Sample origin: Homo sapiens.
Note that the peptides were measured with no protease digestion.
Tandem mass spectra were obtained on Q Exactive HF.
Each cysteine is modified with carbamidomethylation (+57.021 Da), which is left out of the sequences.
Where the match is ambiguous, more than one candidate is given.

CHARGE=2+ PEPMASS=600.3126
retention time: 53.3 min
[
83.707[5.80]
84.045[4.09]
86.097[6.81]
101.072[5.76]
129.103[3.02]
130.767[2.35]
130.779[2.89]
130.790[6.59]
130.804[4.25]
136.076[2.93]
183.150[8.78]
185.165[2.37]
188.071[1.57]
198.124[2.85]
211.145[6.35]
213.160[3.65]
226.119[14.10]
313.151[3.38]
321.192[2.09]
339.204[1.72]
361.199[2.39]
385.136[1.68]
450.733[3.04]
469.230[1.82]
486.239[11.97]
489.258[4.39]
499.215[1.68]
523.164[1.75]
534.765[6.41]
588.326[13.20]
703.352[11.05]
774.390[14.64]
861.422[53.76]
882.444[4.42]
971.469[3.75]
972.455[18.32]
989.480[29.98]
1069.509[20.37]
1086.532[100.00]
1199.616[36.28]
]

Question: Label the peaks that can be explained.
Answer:
- y2 +RW, 361.199
- y3 +Q, 489.258
- y4 +V, 588.326
- y5 +D, 703.352
- y6 +A, 774.390
- y7 +S, 861.422
- y8 +Q, 989.480
- y9 +P, 1086.532
- b2 +LP, 211.145
- b3 +Q, 339.204
- y8-H2O, 971.469
- y8-NH3, 972.455
- y8-H2O^2, 486.239
- y9-NH3, 1069.509
- y9-H2O^2, 534.765
- b3-H2O, 321.192
- a2, 183.150
- p, 1199.616
- int. PQ-CO, 198.124
- int. PQ, 226.119
- int. PQS, 313.151
- int. PQSAD, 499.215
- Q-NH3 immonium, 84.045
- L/I immonium, 86.097
- Q immonium, 101.072

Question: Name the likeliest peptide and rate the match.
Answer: LPQSADVQRW (confidence 0.99)

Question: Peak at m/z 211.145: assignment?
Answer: The signal at m/z 211.145 corresponds to b2, namely the first 2 residues (LP), charge 1+.

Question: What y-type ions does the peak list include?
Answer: y2, y3, y4, y5, y6, y7, y8 and y9.